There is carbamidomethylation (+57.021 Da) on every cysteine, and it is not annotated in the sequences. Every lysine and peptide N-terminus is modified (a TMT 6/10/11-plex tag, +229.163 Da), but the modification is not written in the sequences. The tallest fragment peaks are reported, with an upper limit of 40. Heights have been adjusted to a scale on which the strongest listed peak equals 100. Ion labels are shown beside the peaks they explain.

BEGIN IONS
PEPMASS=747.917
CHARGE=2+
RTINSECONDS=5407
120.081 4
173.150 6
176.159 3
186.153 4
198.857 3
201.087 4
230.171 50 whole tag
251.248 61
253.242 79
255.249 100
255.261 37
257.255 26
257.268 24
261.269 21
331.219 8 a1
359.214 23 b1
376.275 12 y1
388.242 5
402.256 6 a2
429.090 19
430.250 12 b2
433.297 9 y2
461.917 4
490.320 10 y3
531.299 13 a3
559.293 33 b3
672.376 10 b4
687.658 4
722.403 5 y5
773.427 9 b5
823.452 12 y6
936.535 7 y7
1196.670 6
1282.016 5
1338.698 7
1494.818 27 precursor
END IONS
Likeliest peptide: EAEITTMGGK - 0.99
Modifications: only the fixed ones
Calculated mass: 1493.8165 Da
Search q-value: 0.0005
From protein: Fatty acid-binding protein, liver-type (A0A3Q2GN34)
Protein positions: 68-77
Taxon: Cyprinodon variegatus
Residues the ladder does not order: T6-M7

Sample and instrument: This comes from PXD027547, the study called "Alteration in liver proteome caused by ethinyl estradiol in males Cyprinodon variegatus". Sampled organism(s): Cyprinodon variegatus. The sample: run type: fraction series; material: liver; sex: male; TMT mix: 5 ethinyl estradiol 100 ng/L pools and 5 solvent control (DMSO) pools; time: 7 days exposure. The digest was prepared with trypsin. For these measurements the instrument was LTQ Orbitrap Elite.